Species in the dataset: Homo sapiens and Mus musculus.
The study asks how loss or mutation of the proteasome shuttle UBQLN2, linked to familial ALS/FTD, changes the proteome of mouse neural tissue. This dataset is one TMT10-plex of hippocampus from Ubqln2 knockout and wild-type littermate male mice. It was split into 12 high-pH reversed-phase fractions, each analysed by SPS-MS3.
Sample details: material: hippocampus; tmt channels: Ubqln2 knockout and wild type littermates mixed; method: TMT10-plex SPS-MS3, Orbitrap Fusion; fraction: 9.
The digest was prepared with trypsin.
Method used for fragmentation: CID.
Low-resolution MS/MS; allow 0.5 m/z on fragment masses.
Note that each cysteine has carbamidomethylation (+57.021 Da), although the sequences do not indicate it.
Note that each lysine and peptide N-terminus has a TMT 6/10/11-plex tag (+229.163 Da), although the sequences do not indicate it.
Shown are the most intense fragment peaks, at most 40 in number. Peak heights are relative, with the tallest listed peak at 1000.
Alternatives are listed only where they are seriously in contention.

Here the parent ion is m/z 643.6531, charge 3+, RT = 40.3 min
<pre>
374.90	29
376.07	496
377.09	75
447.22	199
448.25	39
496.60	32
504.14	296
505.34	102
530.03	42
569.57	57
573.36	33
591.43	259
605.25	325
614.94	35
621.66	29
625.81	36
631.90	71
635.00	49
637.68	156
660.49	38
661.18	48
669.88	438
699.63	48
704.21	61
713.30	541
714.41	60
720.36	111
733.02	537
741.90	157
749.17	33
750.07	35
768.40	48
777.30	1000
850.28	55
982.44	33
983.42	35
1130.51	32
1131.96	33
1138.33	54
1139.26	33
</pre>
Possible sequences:
- EASTMTCQAESGAK, probability 99%
Modifications: only the fixed ones
Theoretical neutral mass: 1927.9385 Da
Cleavages seen: 8 of 13
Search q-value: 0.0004
Protein's organism: Mus musculus
Marked peaks: 376.07 is y1 +K | 447.22 is y2 +A | 504.14 is y3 +G | 591.43 is y4 +S | 720.36 is y5 +E | 749.17 is b5 | 850.28 is b6 +T | 1138.33 is b8 +CQ | 569.57 is b8^2 | 605.25 is b9^2 +A | 669.88 is b10^2 +E | 713.30 is b11^2 +S | 741.90 is b12^2 +G | 777.30 is b13^2 +A | 496.60 is b7-H2O^2 | 704.21 is b11-H2O^2 | 733.02 is b12-H2O^2 | 768.40 is b13-H2O^2 | 637.68 is precursor-H2O^3 | 377.09 is y1+i | 448.25 is y2+i | 1139.26 is b8+i